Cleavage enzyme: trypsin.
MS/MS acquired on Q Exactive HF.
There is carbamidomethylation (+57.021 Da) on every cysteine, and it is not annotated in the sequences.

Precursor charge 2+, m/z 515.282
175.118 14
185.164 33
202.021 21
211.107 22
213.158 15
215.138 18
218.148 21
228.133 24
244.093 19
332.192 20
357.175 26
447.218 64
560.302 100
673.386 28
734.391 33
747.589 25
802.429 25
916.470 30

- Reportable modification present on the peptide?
  None to report.

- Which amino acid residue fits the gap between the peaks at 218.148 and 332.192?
  The gap comes to 114.044. The residue that fits is asparagine (N), residue mass 114.043.

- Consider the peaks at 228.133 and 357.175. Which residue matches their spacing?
  The residue mass of glutamate (E) is 129.043, which matches the gap of 129.042.

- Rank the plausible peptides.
  INELLDNAK (0.99)

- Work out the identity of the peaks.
  y5: 560.302
y4: 447.218
y8: 916.470
y6: 673.386
b3: 357.175
y7: 802.429
b2: 228.133
b2-NH3: 211.107
y2: 218.148
y3: 332.192
internal NE: 244.093

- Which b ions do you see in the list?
  b2 and b3.

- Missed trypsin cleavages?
  No.